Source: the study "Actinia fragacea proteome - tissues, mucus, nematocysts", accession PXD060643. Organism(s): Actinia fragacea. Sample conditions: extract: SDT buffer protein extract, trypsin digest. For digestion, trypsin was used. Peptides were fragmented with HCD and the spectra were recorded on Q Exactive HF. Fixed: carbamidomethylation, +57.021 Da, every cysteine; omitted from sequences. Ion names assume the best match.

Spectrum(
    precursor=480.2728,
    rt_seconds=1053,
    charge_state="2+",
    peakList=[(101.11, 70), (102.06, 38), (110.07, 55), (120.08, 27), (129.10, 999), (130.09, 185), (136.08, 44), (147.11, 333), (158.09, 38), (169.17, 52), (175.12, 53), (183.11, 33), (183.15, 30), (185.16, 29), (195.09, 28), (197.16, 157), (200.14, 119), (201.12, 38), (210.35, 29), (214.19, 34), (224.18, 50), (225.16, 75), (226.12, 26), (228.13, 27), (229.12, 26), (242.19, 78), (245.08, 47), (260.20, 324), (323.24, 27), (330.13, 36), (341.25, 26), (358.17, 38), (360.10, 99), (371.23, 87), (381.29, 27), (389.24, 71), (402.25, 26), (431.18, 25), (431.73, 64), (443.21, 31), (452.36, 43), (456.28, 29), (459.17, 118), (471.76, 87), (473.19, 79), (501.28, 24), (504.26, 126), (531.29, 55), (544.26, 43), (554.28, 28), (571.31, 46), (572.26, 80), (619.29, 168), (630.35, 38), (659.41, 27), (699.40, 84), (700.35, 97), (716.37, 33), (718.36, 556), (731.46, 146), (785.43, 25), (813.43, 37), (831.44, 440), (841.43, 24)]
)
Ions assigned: 147.11: y1 | 260.20: y2 | 389.24: y3 | 504.26: y4 | 619.29: y5 | 718.36: y6 | 831.44: y7 | 242.19: b2 | 341.25: b3 | 456.28: b4 | 571.31: b5 | 700.35: b6 | 813.43: b7 | 129.10: y1-H2O | 130.09: y1-NH3 | 371.23: y3-H2O | 224.18: b2-H2O | 225.16: b2-NH3 | 323.24: b3-H2O | 554.28: b5-NH3 | 101.11: a1 | 214.19: a2 | 471.76: prec-NH3(2+) | 245.08: DE internal | 330.13: VDD internal | 360.10: DDE internal | 443.21: LVDD internal | 459.17: VDDE internal | 473.19: DDEL internal | 102.06: imm(E)
Candidates, best first:
- KLVDDELK, very high
Mods: none | Molecular formula: C42H74N10O15 | Theoretical neutral mass: 958.5335 Da | Error: -2.6 ppm | Share of listed intensity explained: 73% | Bonds covered: 7 of 7 | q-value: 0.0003 | From protein: Uncharacterized protein LOC116287130 isoform X1 (LOC116287130, A0A6P8HAV6) | Location: 431-438 | Observed mass: 958.531 Da | Stretches of unproven order: none